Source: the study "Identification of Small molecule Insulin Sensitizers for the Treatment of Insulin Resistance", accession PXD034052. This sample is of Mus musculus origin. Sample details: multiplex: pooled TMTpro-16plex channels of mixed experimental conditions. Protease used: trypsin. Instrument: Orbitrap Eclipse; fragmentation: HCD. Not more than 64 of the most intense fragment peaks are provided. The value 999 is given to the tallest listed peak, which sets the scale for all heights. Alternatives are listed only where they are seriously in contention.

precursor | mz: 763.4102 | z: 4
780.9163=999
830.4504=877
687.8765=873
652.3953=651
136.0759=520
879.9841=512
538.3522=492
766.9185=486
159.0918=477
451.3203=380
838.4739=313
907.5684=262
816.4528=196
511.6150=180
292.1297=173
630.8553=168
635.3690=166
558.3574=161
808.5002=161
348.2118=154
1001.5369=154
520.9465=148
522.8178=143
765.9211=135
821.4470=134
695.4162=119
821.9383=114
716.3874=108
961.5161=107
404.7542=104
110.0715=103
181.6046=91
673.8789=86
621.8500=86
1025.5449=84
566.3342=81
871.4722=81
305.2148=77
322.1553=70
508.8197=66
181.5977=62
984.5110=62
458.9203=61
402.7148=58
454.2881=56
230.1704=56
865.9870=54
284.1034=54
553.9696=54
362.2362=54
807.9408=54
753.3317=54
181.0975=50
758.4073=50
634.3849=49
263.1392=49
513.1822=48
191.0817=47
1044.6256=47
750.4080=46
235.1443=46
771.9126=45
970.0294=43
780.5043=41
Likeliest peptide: (+304.21)-GPVHLVHSENWVVYQYWNSK(+304.21) 99%
Molecular formula: C131[13C]14H210N32[15N]4O36 | Share of listed intensity explained: 82% | Bonds covered: 18 of 19 | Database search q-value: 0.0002 | Protein match: ER membrane protein complex subunit 1 (Emc1, Q8C7X2) | Protein's organism: Mus musculus | Observed mass: 3049.612 Da
Annotation:
m/z 110.07: Imm-H
m/z 136.08: Imm-Y
m/z 159.09: Imm-W
m/z 235.14: internal VY-CO
m/z 263.14: internal VY
m/z 292.13: internal YQ
m/z 305.21: tag ion
m/z 348.21: b4(2+)
m/z 362.24: b1
m/z 404.75: b5(2+)
m/z 451.32: y1
m/z 454.29: b6(2+)
m/z 458.92: b10(3+)
m/z 520.95: b11(3+)
m/z 522.82: b7(2+)
m/z 538.35: y2
m/z 553.97: b12(3+)
m/z 558.36: b3
m/z 566.33: b8(2+)
m/z 621.85: b9-H2O(2+)
m/z 630.86: b9(2+)
m/z 634.38: y3-H2O
m/z 635.37: y3-NH3
m/z 652.40: y3
m/z 687.88: b10(2+)
m/z 695.42: b4
m/z 771.91: b11-H2O(2+)
m/z 780.50: a5
m/z 780.92: b11(2+)
m/z 808.50: b5
m/z 821.45: y4-NH3
m/z 821.94: b12-NH3(2+)
m/z 830.45: b12(2+)
m/z 838.47: y4
m/z 871.47: b13-NH3(2+)
m/z 879.98: b13(2+)
m/z 907.57: b6
m/z 961.52: b14(2+)
m/z 984.51: y5-NH3
m/z 1001.54: y5
m/z 1025.54: b15(2+)
m/z 1044.63: b7